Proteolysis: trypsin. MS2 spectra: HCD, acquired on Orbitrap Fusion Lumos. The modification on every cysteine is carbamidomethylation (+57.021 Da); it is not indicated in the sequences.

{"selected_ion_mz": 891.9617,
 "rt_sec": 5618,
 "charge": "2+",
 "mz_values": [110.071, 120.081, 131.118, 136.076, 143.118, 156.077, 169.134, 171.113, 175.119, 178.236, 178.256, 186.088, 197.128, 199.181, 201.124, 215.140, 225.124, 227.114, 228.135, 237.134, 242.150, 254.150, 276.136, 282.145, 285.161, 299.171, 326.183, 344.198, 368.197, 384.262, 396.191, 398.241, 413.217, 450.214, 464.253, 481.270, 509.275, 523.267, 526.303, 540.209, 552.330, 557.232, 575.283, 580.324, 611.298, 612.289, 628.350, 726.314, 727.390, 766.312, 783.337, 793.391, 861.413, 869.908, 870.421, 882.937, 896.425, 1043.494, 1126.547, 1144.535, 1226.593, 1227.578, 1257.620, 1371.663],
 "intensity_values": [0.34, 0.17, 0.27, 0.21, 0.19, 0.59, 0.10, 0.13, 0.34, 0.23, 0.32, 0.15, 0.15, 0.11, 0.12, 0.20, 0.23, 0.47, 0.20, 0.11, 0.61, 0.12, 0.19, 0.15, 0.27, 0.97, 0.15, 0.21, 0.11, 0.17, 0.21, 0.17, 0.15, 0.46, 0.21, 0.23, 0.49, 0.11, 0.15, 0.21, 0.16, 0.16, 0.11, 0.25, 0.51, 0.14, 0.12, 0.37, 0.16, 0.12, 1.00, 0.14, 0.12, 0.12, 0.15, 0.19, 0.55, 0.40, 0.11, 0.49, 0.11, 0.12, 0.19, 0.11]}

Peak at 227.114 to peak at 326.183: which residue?
Here the gap is 99.069, a match for valine (V) with its residue mass of 99.068.

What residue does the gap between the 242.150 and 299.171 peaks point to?
A difference of 57.021 is observed; it matches glycine (G), residue mass 57.021.

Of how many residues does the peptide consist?
Length: 17 residues.

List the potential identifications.
LQGLNLTFIGDGNNVAH
Assignment confidence: 0.99

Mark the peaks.
110.071 imm(H); 120.081 imm(F); 143.118 int GL-CO; 156.077 y1; 171.113 int GL; 186.088 int QG; 197.128 int LT-H2O; 215.140 int LT; 225.124 b2-NH3; 227.114 y2; 228.135 int LN; 242.150 b2; 282.145 b3-NH3; 299.171 b3; 326.183 y3; 398.241 int GLNL; 413.217 int QGLN; 509.275 b5-NH3; 526.303 b5; 611.298 y6; 726.314 y7; 766.312 y8-NH3; 783.337 y8; 896.425 y9; 1043.494 y10; 1144.535 y11; 1257.620 y12; 1371.663 y13

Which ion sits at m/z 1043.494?
m/z 1043.494: y10, the last 10 residues (FIGDGNNVAH), charge 1+.

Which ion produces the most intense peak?
Peak at m/z 783.337, assigned y8: the last 8 residues (GDGNNVAH), charge 1+.